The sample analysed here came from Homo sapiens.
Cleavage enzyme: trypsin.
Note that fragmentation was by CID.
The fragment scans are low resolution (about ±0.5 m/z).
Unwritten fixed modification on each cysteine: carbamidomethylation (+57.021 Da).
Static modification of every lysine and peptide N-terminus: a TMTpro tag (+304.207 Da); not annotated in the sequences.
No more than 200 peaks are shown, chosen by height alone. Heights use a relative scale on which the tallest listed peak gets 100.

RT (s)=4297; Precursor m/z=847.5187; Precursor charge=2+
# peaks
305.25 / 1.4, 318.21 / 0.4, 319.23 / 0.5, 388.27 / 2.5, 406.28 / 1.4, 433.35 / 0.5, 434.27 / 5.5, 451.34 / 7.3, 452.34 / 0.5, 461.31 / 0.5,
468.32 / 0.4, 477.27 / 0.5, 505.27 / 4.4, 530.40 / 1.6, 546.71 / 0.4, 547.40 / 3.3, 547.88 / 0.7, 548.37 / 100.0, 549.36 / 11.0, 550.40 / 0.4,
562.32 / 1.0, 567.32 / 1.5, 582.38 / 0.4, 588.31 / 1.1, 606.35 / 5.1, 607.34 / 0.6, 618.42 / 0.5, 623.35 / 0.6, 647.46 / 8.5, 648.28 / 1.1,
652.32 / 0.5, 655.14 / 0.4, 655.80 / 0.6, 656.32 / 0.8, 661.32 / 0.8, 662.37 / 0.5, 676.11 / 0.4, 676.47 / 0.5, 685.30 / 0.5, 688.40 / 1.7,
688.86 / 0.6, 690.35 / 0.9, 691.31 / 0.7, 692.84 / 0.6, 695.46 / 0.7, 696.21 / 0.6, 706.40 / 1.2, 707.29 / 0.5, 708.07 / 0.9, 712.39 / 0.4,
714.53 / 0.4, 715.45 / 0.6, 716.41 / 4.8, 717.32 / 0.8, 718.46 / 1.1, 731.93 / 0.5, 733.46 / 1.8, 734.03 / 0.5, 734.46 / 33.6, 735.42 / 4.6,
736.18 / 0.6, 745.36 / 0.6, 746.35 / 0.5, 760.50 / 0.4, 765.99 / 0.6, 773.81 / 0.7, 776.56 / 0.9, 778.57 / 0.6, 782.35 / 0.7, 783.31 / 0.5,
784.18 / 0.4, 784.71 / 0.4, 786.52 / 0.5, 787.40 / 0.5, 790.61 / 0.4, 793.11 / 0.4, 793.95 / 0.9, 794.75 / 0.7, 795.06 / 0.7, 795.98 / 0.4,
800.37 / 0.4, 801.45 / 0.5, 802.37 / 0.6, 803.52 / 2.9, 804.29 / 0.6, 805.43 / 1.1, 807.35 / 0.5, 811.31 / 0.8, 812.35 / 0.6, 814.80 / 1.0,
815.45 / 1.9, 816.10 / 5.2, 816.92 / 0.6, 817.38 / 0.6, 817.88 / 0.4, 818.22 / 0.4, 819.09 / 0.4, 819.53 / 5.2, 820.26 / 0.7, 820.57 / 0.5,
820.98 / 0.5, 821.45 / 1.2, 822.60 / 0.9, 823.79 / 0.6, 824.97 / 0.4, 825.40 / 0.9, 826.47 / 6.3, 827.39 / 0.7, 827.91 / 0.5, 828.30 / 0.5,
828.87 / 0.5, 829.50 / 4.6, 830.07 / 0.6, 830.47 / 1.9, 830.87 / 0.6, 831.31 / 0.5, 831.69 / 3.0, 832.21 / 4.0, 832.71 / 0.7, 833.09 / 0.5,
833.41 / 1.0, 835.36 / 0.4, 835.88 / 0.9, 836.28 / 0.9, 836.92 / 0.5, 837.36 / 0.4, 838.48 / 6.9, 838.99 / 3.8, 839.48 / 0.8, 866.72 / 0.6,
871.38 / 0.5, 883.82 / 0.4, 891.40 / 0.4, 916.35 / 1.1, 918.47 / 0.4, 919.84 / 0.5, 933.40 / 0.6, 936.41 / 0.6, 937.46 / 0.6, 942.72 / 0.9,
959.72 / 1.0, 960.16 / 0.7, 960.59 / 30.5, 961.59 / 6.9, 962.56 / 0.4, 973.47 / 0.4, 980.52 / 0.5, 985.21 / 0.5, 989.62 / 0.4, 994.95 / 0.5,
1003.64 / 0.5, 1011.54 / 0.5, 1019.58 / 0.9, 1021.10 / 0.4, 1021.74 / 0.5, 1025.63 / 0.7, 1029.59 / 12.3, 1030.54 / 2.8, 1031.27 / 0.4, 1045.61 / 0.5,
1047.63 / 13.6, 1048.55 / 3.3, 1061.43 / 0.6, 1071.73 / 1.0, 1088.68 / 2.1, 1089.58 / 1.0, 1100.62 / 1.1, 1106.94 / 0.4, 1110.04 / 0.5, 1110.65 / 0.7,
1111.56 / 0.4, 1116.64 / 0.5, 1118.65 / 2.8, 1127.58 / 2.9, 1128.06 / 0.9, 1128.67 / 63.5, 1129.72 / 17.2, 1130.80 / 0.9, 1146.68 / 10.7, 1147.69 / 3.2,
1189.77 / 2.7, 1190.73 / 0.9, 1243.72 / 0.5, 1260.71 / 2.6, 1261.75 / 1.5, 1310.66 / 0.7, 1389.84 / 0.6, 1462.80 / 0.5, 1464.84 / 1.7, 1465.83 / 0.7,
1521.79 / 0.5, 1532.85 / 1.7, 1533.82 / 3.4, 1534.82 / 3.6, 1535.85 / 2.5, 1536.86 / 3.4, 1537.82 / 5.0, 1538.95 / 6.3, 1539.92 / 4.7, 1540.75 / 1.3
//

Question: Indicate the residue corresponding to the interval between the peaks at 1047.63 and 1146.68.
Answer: Gap of 99.05 observed, consistent with residue mass 99.07 for valine (V).

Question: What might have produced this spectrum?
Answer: EATQILSVPK
Conf.: firm

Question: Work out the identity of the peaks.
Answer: y1 (451.34), y1 isotope (452.34), b2 (505.27), y2 (548.37), y2 isotope (549.36), b3 (606.35), b3 isotope (607.34), y3 (647.46), y3 isotope (648.28), b4-H2O (716.41), b4-H2O isotope (717.32), y4 or b4 (734.46), a5 (819.53), precursor-H2O++ (838.48), y6 or b6 (960.59), b7-H2O (1029.59), b7 (1047.63), b7 isotope (1048.55), y7 (1088.68), y7 isotope (1089.58), a8 (1118.65), b8-H2O (1128.67), b8-H2O isotope (1129.72), b8 (1146.68), b8 isotope (1147.69), y8 (1189.77), y8 isotope (1190.73), y9 (1260.71), y9 isotope (1261.75)